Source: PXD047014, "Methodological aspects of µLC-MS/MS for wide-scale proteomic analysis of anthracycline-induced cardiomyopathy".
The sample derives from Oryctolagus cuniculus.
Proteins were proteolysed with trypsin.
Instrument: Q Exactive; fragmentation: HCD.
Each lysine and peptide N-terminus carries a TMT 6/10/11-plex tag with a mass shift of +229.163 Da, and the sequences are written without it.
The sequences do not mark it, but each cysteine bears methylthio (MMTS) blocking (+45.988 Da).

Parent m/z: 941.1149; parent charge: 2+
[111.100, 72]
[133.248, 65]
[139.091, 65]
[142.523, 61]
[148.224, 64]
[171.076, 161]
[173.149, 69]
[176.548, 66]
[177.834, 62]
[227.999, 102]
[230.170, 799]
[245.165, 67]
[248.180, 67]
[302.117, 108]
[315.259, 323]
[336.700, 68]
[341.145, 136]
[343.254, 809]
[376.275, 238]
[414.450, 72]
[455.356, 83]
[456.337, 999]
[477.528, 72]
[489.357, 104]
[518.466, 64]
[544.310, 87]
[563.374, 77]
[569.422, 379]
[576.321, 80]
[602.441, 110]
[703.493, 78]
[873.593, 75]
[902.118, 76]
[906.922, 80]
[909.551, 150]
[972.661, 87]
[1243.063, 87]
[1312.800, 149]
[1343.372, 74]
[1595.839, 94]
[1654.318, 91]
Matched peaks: y1 (376.275) | y2 (489.357) | y3 (602.441) | y4 (703.493) | y6 (873.593) | y7 (972.661) | y10 (1312.800) | b1 (343.254) | b2 (456.337) | b3 (569.422) | b6 (909.551) | a1 (315.259) | PQD internal (341.145) | intact tag (230.170)
ID: IIIPQDVGLTILK, 99%
Mods: only the fixed ones
Mass error: +1.9 ppm
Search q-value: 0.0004
Species: Oryctolagus cuniculus